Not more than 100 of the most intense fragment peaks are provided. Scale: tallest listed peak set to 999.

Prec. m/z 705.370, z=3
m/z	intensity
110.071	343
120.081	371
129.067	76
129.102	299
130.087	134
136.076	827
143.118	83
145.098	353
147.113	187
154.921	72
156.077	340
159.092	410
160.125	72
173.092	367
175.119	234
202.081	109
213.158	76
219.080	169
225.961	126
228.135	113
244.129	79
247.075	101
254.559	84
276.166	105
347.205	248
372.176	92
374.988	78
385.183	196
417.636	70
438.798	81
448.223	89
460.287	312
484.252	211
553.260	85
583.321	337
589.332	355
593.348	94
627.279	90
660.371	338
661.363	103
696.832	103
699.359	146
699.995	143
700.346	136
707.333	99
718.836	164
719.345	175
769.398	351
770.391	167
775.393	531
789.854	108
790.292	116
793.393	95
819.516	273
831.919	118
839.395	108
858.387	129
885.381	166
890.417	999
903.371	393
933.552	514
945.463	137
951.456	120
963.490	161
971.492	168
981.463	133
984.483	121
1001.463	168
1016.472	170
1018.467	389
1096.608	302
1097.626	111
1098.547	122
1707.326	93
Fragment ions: 175.119: y1, 276.166: y2, 347.205: y3, 460.287: y4, 589.332: y5, 660.371: y6, 775.393: y7, 890.417: y8, 1018.467: y9, 971.492: y16^2, 173.092: b2, 593.348: b5, 819.516: b7, 933.552: b8, 1096.608: b9, 1001.463: y9-17, 719.345: b12-17^2, 145.098: a2, 699.359: prec-18^3, 228.135: IN internal, 110.071: immonium H, 136.076: immonium Y
Putative IDs:
1. TAIIH[Carbamidomethyl]LINYQDDAELATR (likely)
Precursor neutral mass: 2113.088 Da

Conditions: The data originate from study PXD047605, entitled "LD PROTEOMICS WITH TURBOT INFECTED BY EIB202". The sample analysed here came from Scophthalmus maximus. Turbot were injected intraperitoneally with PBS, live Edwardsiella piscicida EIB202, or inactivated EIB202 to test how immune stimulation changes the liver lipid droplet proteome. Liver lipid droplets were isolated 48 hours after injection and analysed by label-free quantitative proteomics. Recorded for this sample: material: liver lipid droplets; time: 48 hours post-injection; treatment: PBS injection (control). Digest: trypsin. Tandem mass spectra were obtained on Q Exactive HF by means of HCD fragmentation.